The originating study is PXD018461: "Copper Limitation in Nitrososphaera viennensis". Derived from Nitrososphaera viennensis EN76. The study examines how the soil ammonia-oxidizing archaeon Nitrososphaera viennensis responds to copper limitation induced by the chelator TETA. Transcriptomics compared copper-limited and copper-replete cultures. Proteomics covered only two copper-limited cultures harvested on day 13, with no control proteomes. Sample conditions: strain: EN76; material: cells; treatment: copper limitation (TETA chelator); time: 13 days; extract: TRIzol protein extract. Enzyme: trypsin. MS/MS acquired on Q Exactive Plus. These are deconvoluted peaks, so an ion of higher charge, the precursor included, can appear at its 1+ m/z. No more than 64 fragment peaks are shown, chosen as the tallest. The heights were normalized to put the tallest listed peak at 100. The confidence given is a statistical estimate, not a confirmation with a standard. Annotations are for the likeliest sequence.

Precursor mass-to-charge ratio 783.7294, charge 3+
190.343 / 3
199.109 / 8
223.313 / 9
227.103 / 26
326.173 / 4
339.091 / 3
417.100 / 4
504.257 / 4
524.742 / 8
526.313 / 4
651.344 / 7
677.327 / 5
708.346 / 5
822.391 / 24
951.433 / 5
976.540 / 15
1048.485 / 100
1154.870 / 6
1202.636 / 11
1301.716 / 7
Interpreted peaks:
504.257: y4
708.346: y6
822.391: y7
951.433: y8
1048.485: y9
524.742: y9^2
526.313: b4
976.540: b9
1202.636: b11
1301.716: b12
651.344: b12^2
199.109: internal PE-CO
227.103: internal PE
326.173: internal PEV
Best hit: FKLHPPGQAPEVPENGFQNSR
Estimated probability: 0.90
Other contenders: none
Monoisotopic mass: 2348.1662 Da; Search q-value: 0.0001; Residues the ladder does not order: F1-H4, P5-A9, P10-E11, G16-F17, Q18-R21